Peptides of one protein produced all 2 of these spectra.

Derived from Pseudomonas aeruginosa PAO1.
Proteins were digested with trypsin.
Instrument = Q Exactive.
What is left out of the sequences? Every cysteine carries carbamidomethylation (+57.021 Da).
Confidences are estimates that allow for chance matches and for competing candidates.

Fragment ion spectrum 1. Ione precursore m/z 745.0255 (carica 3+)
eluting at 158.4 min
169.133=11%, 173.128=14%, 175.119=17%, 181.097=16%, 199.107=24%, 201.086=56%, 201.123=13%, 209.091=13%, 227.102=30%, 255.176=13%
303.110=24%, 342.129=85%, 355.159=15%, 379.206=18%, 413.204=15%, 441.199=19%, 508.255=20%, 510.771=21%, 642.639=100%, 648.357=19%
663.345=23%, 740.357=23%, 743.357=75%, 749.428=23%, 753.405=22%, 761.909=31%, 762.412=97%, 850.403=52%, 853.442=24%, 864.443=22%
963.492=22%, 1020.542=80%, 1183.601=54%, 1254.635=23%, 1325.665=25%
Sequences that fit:
1. [-17.0265]-QPVPEDVCAAYGVDKLEFGR: very high
Assigned peaks: 175.119 y(1) | 181.097 a(2) | 199.107 int(PE-CO) | 209.091 b(2) | 227.102 int(PE) | 303.110 int(CAA) | 342.129 int(PED) | 379.206 y(3) | 508.255 y(4) | 510.771 y(9)++ | 642.639 y(17)+++ | 663.345 y(12)++ | 743.357 y(13)++ | 749.428 y(6) | 850.403 y(15)++ | 864.443 y(7) | 1020.542 y(9) | 1183.601 y(10) | 1254.635 y(11) | 1325.665 y(12)

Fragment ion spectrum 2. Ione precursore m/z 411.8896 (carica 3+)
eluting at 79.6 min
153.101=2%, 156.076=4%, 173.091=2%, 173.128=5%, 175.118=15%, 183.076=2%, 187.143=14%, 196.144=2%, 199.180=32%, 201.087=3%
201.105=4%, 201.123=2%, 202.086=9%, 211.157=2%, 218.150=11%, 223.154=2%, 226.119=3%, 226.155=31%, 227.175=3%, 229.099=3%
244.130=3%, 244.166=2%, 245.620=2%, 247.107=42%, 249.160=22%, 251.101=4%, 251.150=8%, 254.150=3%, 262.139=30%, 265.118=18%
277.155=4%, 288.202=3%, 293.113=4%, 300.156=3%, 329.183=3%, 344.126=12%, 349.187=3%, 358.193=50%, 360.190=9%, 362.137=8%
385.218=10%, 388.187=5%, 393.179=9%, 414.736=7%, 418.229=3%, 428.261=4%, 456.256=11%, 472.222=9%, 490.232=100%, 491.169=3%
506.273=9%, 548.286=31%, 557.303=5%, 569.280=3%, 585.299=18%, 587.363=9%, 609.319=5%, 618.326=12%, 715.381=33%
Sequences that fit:
1. EYIIPKPMDK: very high
Assigned peaks: 199.180 int(II-CO) | 201.105 int(PM-CO) | 226.155 int(PK) | 227.175 int(II) | 229.099 int(PM) | 244.130 y(2)-H2O | 245.620 y(4)++ | 249.160 int(YI-CO) | 262.139 y(2) | 265.118 a(2) | 277.155 int(YI) | 293.113 b(2) | 344.126 int(PMD) | 349.187 y(6)-H2O++ | 358.193 y(6)++ | 388.187 b(3)-H2O | 393.179 y(3) | 414.736 y(7)++ | 472.222 y(4)-H2O | 490.232 y(4) | 618.326 y(5) | 715.381 y(6)

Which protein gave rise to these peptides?
NADP-dependent malic enzyme (PA5046, Q9HUD3).

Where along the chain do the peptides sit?
QPVPEDVCAAYGVDKLEFGR (354-373), EYIIPKPMDK (374-383).

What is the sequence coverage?
Of 422 residues, they cover 30 (7%).